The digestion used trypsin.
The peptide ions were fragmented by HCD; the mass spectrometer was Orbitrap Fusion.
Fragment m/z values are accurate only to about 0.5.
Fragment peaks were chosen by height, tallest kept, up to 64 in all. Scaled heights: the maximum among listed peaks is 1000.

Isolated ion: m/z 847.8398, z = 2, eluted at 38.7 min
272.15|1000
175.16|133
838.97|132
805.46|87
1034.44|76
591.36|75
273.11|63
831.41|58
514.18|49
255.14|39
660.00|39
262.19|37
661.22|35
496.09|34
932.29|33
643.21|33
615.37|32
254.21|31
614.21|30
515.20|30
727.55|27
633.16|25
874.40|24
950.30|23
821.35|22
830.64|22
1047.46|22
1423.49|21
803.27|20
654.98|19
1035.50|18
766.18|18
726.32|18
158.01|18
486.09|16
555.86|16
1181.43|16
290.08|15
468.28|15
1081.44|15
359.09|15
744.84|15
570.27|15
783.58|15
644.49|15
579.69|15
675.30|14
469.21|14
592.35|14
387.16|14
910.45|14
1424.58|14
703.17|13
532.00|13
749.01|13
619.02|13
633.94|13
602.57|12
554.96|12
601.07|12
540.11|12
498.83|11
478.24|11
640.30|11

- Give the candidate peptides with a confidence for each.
  #1 EC[Carbamidomethyl]SHFC[Carbamidomethyl]EMVQDPR, 0.99

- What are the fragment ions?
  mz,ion
175.16,y1
254.21,y2-H2O
255.14,y2-NH3
262.19,a2
272.15,y2
387.16,y3
496.09,b4-H2O
514.18,b4
515.20,y4
591.36,y9^2
614.21,y5
633.16,a5
643.21,b5-H2O
660.00,y10^2
661.22,b5
821.35,b6
838.97,p-H2O^2
874.40,y7
932.29,b7-H2O
950.30,b7
1034.44,y8
1035.50,y8+i
1423.49,b11
1424.58,b11+i

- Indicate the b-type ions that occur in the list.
  b4, b5, b6, b7 and b11.

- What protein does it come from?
  Pyruvate dehydrogenase [ubiquinone] (poxB, A0ABU5LSY9, Sphingomonas sanguinis), residues 123 to 135.

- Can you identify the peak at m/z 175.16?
  For m/z 175.16, the assignment is y1: the last residue (R), charge 1+.